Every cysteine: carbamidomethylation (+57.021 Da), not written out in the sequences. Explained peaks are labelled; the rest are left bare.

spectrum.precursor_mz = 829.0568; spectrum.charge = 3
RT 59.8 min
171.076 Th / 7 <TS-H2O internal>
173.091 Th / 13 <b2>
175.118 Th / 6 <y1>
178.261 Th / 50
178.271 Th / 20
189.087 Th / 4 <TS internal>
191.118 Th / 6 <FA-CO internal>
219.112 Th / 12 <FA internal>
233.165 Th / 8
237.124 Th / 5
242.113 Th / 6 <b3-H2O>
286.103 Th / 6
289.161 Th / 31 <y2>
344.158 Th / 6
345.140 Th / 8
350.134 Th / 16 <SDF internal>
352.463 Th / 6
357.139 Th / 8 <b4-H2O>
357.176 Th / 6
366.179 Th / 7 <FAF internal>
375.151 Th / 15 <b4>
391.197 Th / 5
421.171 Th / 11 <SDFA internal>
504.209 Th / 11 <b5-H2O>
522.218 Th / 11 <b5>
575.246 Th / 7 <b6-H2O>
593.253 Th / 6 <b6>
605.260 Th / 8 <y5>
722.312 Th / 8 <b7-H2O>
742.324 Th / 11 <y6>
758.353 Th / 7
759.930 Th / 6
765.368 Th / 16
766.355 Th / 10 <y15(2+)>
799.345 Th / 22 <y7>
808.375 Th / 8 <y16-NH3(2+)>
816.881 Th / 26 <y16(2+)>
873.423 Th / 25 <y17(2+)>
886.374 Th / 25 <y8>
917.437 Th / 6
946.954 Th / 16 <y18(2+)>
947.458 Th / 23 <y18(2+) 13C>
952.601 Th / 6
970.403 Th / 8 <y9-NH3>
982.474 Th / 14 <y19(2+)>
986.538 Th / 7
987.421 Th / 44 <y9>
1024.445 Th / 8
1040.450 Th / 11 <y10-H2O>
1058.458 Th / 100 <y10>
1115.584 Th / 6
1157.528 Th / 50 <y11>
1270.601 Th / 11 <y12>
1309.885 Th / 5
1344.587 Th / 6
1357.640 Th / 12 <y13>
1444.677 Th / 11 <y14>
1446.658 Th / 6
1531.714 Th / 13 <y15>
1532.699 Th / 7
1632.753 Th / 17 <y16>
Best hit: ATSDFAFITSSSLVATSGHSNDNR [99%]
PTMs: none
Matched intensity: 76%
Measured neutral mass: 2484.149 Da
Order not shown by the fragments: A1-T2, S3-D4, S20-D22

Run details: Experimental condition: organism: Papio (baboon). Cleaved with trypsin. Run on Orbitrap Fusion Lumos, fragmented with HCD.